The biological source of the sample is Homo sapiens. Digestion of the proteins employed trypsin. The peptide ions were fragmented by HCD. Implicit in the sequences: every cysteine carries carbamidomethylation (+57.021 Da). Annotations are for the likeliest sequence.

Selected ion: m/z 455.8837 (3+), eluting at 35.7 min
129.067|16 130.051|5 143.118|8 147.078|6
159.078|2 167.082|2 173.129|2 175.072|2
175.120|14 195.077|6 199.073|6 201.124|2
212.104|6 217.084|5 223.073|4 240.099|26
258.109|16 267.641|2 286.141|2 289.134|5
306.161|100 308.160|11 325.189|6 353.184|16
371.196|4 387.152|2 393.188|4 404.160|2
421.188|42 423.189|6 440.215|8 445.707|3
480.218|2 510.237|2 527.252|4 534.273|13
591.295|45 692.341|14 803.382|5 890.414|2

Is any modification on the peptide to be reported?
No modification to report.

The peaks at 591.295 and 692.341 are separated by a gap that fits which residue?
Between the peaks lies a gap of 101.046, matching threonine (T), for which the residue mass is 101.048.

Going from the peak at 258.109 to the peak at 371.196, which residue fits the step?
For a gap of 113.087, the match is leucine or isoleucine (L/I), with residue mass 113.084.

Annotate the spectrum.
{"147.078": "internal-SS-CO", "159.078": "internal-TG", "173.129": "internal-LS-CO", "175.072": "internal-SS", "175.120": "y1", "199.073": "internal-SE-H2O", "201.124": "internal-LS", "217.084": "internal-SE", "240.099": "b2-H2O", "258.109": "b2", "267.641": "y4^2", "286.141": "internal-GLD", "289.134": "y2-NH3", "306.161": "y2", "353.184": "b3-H2O", "371.196": "b3", "404.160": "y3-NH3", "421.188": "y3", "440.215": "b4-H2O", "445.707": "y8-H2O^2", "527.252": "b5-H2O", "534.273": "y4", "591.295": "y5", "692.341": "y6", "803.382": "y7-H2O", "890.414": "y8-H2O"}

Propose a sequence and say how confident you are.
- EQLSSETGLDMR (confidence 0.99)